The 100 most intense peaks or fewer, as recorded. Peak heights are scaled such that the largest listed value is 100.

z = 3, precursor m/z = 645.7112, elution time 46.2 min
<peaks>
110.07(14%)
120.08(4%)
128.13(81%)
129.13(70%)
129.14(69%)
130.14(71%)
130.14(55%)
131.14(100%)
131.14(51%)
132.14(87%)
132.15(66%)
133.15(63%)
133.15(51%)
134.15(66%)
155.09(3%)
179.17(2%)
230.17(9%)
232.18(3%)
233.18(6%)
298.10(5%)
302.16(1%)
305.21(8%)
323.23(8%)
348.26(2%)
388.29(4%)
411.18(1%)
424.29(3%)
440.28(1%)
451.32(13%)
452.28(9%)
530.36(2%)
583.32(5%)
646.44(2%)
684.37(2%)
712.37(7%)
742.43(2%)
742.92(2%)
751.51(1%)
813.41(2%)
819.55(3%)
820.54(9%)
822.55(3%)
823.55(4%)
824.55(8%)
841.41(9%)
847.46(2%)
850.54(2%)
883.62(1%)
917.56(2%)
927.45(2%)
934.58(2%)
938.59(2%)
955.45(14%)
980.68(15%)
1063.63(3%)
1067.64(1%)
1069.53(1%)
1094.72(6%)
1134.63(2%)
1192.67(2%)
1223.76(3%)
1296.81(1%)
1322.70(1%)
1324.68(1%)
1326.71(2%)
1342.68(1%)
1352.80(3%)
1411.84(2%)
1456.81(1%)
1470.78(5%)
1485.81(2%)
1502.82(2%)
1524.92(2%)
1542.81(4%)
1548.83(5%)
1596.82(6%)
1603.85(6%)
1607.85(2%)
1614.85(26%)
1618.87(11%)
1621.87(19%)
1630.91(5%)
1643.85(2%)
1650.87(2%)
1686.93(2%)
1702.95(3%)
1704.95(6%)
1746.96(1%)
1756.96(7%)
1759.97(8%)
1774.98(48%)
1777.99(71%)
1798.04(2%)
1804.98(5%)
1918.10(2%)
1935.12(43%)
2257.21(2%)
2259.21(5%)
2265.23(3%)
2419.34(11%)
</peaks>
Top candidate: (+304.21)-FMEENPK(+304.21)K(+304.21)
Match confidence: secure, 99%
Mods: a TMTpro tag on the N-terminus, a TMTpro tag on K7 and a TMTpro tag on K8
Calculated monoisotopic mass: 1934.1117 Da
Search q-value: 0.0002
From protein: Solute carrier family 35 member G2 (Slc35g2, Q5M7A3)
Taxon: Rattus norvegicus
What each peak is:
451.32	y_1
883.62	y_2
980.68	y_3
1094.72	y_4
1223.76	y_5
1352.80	y_6
742.43	y_7++
452.28	b_1
583.32	b_2
712.37	b_3
841.41	b_4
955.45	b_5
424.29	a_1
684.37	a_3
813.41	a_4
927.45	a_5
1935.12	prec
120.08	F immonium
305.21	intact tag
128.13	reporter
129.13	reporter
129.14	reporter
130.14	reporter
130.14	reporter
131.14	reporter
131.14	reporter
132.14	reporter
132.15	reporter
133.15	reporter
133.15	reporter
134.15	reporter

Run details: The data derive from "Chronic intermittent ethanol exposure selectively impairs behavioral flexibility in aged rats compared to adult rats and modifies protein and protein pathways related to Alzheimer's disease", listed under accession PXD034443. Derived from Rattus norvegicus. The digesting enzyme was trypsin. Instrument of acquisition: Q Exactive HF.